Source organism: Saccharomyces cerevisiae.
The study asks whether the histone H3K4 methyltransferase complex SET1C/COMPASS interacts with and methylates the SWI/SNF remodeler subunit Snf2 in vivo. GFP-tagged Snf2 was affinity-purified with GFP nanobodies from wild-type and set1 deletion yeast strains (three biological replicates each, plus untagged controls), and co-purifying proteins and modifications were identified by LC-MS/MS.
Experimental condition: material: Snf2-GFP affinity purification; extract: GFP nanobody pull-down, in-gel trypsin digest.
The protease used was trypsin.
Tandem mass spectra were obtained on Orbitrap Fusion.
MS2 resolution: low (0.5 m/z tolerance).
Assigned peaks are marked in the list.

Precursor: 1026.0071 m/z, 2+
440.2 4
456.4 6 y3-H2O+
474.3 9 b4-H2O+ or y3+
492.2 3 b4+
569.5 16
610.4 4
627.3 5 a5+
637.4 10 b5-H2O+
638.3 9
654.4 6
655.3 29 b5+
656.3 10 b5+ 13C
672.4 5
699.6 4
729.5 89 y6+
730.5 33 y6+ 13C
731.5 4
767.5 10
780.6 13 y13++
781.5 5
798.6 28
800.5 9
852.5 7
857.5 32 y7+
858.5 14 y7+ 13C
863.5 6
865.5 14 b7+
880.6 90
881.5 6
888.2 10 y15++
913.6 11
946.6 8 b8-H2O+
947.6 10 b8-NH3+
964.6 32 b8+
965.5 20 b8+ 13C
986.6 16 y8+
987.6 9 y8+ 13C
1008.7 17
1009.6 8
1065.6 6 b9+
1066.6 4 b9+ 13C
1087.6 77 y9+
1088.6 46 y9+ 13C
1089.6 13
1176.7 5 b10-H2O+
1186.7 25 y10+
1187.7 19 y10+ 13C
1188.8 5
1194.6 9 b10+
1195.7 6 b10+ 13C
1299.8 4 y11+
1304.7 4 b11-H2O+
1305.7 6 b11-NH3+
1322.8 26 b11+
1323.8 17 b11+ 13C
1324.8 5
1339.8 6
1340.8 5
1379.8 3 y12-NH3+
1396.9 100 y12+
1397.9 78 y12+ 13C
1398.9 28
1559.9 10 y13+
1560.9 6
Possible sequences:
* FESQYPIVTEQPSAE(cam)IR | 0.70